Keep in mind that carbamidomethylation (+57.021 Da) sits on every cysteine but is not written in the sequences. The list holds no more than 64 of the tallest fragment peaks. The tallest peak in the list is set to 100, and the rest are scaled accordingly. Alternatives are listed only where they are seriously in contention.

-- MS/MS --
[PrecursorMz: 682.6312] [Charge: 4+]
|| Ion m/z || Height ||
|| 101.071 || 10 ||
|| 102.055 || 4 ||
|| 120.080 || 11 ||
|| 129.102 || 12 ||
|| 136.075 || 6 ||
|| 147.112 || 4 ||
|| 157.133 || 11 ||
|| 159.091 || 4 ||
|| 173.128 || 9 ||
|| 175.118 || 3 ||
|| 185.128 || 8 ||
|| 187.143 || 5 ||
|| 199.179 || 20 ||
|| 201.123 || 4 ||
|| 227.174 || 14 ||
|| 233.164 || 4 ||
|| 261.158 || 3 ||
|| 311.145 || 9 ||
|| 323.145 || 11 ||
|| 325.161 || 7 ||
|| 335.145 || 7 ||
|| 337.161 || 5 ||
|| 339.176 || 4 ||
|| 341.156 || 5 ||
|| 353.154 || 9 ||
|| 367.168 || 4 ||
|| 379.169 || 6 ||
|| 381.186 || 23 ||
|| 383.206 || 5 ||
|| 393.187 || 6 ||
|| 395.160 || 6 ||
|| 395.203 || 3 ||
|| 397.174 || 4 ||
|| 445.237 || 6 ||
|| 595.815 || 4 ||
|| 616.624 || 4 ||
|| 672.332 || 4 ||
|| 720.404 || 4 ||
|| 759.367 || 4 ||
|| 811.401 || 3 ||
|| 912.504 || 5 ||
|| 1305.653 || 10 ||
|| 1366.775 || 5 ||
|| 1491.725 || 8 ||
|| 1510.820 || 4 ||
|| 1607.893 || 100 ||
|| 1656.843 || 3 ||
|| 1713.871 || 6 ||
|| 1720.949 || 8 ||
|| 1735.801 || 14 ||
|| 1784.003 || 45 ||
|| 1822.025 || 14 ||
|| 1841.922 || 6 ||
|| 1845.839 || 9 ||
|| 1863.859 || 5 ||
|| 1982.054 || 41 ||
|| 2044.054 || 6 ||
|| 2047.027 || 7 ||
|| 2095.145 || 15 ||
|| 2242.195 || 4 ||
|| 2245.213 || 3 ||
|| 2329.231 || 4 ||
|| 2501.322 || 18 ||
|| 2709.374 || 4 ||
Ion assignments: 101.071 immonium Q | 120.080 immonium F | 129.102 y1-H2O | 147.112 y1 | 157.133 int. LA-CO | 173.128 int. TV-CO | 185.128 int. LA | 199.179 a2 | 201.123 int. TV | 227.174 b2 | 233.164 int. FI-CO | 261.158 int. FI | 720.404 y13++ | 1607.893 y15 | 1822.025 y17 | 1982.054 y18 | 2095.145 y19 | 2242.195 y20 | 2329.231 y21 | 2501.322 y23
Leading candidate: ILATSFICTLPAGHRIGTVSPLFQK
Est. probability: 0.90
Runners-up: none
Modifications: only the fixed ones | Bonds covered: 9 of 24

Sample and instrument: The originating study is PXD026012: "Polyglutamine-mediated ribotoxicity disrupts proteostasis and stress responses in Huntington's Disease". Species in the dataset: Homo sapiens and Mus musculus. The sample: method: HCD, Orbitrap MS/MS peak list (MaxQuant). Proteolysis: trypsin. Peaks come from MaxQuant's processed lists, in which most multiply charged fragments are given as 1+.